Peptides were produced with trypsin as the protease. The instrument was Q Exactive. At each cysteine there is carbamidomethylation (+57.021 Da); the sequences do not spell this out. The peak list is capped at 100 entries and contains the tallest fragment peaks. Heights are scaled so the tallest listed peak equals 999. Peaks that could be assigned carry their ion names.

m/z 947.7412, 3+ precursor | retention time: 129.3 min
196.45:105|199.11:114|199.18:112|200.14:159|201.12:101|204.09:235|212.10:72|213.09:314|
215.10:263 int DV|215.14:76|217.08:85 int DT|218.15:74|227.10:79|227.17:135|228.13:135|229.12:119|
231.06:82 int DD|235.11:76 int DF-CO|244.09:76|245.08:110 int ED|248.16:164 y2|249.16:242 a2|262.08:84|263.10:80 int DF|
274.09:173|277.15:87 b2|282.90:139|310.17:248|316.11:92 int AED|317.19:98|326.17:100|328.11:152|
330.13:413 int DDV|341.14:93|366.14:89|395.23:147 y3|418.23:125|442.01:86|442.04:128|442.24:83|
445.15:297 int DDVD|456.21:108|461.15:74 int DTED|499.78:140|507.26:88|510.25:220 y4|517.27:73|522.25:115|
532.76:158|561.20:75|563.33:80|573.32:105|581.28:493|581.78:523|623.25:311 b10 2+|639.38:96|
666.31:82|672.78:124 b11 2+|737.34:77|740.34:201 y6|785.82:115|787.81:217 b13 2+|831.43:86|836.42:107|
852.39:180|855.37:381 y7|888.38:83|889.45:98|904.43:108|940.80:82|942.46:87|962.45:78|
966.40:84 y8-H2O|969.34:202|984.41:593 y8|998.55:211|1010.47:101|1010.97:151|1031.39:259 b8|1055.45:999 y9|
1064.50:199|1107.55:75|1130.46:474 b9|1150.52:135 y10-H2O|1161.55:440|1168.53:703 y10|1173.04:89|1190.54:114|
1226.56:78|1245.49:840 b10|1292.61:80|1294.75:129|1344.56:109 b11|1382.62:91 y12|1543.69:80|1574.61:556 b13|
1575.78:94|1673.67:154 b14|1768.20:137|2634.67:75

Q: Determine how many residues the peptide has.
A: 24 residues.

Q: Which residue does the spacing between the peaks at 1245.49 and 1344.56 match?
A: Observed difference: 99.07. Matching residue: valine (V). Residue mass: 99.07.

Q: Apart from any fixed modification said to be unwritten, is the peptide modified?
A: Modifications to report: none.

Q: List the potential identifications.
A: YLEEHEDDVDVDDVLAEDTEDFTK
Posterior probability: 0.99

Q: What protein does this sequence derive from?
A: SAP domain containing ribonucleoprotein (sarnp, A0A671UZD7), residues 46 to 69.